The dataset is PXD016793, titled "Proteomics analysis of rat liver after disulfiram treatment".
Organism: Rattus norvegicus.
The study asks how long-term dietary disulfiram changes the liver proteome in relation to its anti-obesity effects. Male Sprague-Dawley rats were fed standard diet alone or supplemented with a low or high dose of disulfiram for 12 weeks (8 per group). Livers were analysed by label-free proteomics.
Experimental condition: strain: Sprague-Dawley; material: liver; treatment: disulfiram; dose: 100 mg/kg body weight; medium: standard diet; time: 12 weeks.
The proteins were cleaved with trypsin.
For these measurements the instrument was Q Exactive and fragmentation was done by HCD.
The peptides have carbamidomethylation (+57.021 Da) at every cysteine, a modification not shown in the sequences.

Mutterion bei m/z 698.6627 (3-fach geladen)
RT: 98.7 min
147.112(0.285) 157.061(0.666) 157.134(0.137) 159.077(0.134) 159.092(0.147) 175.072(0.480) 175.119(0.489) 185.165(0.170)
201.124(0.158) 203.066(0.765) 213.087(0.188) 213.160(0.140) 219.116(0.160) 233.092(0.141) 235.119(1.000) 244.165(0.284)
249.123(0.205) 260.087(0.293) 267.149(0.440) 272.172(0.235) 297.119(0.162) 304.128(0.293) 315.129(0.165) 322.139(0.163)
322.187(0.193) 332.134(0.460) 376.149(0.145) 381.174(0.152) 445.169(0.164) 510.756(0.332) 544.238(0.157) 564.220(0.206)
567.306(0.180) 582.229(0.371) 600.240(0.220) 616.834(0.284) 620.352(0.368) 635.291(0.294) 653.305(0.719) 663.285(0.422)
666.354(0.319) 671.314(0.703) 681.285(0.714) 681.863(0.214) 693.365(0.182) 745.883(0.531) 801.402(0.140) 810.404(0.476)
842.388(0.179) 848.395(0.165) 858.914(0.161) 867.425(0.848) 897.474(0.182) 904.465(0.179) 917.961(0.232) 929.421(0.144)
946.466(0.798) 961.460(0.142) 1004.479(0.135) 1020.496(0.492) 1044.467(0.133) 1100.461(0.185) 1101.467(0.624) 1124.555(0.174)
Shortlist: {"SDGTNEEEVIREDFQGLR": "very high"}
Modified residues: none; Monoisotopic mass: 2092.9661 Da; Explained intensity: 29%; Bond coverage: 9 of 17; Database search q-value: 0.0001; Source protein: Gasdermin domain containing 1 (Predicted), isoform CRA_a (Gsdmd, A6HS22); Residues: 276-293; Stretches of unproven order: S1-D2, I10-D13, F14-L17
Marked peaks:
147.112(0.285)[unassigned] 157.061(0.666)[unassigned] 157.134(0.137)[unassigned] 159.077(0.134)[unassigned] 159.092(0.147)[unassigned] 175.072(0.480)[a2] 175.119(0.489)[y1] 185.165(0.170)[unassigned]
201.124(0.158)[unassigned] 203.066(0.765)[b2] 213.087(0.188)[unassigned] 213.160(0.140)[unassigned] 219.116(0.160)[unassigned] 233.092(0.141)[unassigned] 235.119(1.000)[unassigned] 244.165(0.284)[unassigned]
249.123(0.205)[unassigned] 260.087(0.293)[b3] 267.149(0.440)[unassigned] 272.172(0.235)[unassigned] 297.119(0.162)[unassigned] 304.128(0.293)[unassigned] 315.129(0.165)[unassigned] 322.139(0.163)[unassigned]
322.187(0.193)[unassigned] 332.134(0.460)[unassigned] 376.149(0.145)[unassigned] 381.174(0.152)[unassigned] 445.169(0.164)[unassigned] 510.756(0.332)[unassigned] 544.238(0.157)[unassigned] 564.220(0.206)[unassigned]
567.306(0.180)[y9++] 582.229(0.371)[unassigned] 600.240(0.220)[unassigned] 616.834(0.284)[y10++] 620.352(0.368)[y5] 635.291(0.294)[unassigned] 653.305(0.719)[unassigned] 663.285(0.422)[unassigned]
666.354(0.319)[unassigned] 671.314(0.703)[unassigned] 681.285(0.714)[unassigned] 681.863(0.214)[unassigned] 693.365(0.182)[unassigned] 745.883(0.531)[y12++] 801.402(0.140)[y13-H2O++] 810.404(0.476)[y13++]
842.388(0.179)[unassigned] 848.395(0.165)[unassigned] 858.914(0.161)[y14-NH3++] 867.425(0.848)[y14++] 897.474(0.182)[unassigned] 904.465(0.179)[unassigned] 917.961(0.232)[unassigned] 929.421(0.144)[unassigned]
946.466(0.798)[y16++] 961.460(0.142)[unassigned] 1004.479(0.135)[unassigned] 1020.496(0.492)[unassigned] 1044.467(0.133)[unassigned] 1100.461(0.185)[unassigned] 1101.467(0.624)[unassigned] 1124.555(0.174)[unassigned]